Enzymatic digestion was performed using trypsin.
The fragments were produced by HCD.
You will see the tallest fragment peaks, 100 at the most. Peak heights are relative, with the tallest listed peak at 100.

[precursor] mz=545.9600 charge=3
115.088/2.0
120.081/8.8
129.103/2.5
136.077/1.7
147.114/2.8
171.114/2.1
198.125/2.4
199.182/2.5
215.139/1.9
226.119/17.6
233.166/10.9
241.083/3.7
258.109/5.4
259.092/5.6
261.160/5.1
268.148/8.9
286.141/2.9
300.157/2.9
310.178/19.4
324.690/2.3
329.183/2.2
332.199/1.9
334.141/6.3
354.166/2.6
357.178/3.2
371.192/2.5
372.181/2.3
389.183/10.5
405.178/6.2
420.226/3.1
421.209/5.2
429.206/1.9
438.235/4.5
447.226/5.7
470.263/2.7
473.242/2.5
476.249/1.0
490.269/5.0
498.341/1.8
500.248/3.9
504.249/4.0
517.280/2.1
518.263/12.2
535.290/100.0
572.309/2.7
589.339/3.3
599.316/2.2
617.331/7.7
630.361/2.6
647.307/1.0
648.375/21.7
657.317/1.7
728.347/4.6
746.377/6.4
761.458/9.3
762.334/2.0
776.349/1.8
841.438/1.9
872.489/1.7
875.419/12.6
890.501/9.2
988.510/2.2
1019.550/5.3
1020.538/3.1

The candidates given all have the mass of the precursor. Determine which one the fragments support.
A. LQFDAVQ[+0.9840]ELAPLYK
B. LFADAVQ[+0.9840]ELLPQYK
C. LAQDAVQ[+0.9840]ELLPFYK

Answer B: LFADAVQ[+0.9840]ELLPQYK. Matched b and y ions stand at 3 for A, 18 for B and 2 for C.

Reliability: 99%
Matched peaks: {"535.290": "y4", "648.375": "y5", "310.178": "y2", "226.119": "internal PQ", "875.419": "b8", "518.263": "b5", "233.166": "a2", "389.183": "internal PQY", "761.458": "y6", "890.501": "y7", "268.148": "y4++", "120.081": "immonium F", "617.331": "b6", "746.377": "b7", "334.141": "internal FAD", "405.178": "internal FADA", "447.226": "b4", "259.092": "internal Q[+0.9840]E", "258.109": "internal ADA", "1019.550": "y8", "421.209": "y3-NH3", "261.160": "b2", "490.269": "a5", "438.235": "y3", "500.248": "b5-H2O", "241.083": "internal Q[+0.9840]E-H2O", "589.339": "a6", "357.178": "internal ADAV", "420.226": "y3-H2O", "286.141": "internal DAV", "300.157": "internal AVQ[+0.9840]", "147.114": "y1", "354.166": "internal Q[+0.9840]EL-H2O", "129.103": "y1-H2O", "198.125": "internal PQ-CO", "324.690": "y5++", "372.181": "internal Q[+0.9840]EL", "988.510": "b9", "599.316": "b6-H2O", "171.114": "internal AV", "517.280": "y4-H2O", "332.199": "b3", "872.489": "y7-H2O", "136.077": "immonium Y"}